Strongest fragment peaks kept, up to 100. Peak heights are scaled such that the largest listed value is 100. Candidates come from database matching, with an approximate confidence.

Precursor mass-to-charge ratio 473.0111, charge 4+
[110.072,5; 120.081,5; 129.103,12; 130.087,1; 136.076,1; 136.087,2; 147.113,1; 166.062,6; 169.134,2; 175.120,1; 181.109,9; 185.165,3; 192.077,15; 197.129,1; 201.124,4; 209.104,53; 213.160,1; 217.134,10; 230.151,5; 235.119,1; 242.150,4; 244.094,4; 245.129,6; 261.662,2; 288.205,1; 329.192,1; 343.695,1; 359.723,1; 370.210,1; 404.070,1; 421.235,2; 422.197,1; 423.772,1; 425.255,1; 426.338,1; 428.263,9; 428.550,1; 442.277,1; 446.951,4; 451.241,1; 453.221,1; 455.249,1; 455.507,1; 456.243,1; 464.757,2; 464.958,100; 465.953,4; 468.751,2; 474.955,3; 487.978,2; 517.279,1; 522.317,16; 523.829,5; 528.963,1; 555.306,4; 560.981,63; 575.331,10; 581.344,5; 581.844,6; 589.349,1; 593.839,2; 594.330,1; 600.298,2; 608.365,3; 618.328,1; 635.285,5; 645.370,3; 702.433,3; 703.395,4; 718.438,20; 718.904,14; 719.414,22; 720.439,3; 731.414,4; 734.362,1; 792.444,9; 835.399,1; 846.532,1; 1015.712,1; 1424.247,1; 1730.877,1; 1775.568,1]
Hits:
- AHPFFQDVTKPVPHLR (almost certain, 99%)
Modified residues: none | Molecular formula: C89H133N25O21 | Monoisotopic mass: 1888.0108 Da | Precursor error: +2.4 ppm | From protein: Cyclin-dependent kinase 2 (CDK2, P24941) | Position in protein: 282-297 | Species: Homo sapiens
Ion assignments:
ion	m/z
imm(H)	110.072
imm(F)	120.081
internal PV-CO	169.134
y1	175.120
a2	181.109
internal PV	197.129
internal VT	201.124
b2	209.104
internal PF-CO	217.134
internal TK	230.151
internal HP	235.119
internal QD	244.094
internal PF	245.129
y4²⁺	261.662
y2	288.205
y6²⁺	359.723
b7²⁺	422.197
y7²⁺	423.772
b4	453.221
y15⁴⁺	455.249
parent-NH3⁴⁺	468.751
y4	522.317
y9²⁺	523.829
y14³⁺	560.981
y10²⁺	581.344
y10²⁺ M+1	581.844
b5	600.298
internal PFFQD	635.285
y11²⁺	645.370
y6	718.438
y12²⁺	718.904
y13²⁺	792.444
y7	846.532

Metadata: Taxon: Homo sapiens. The experiment used HCD for fragmentation.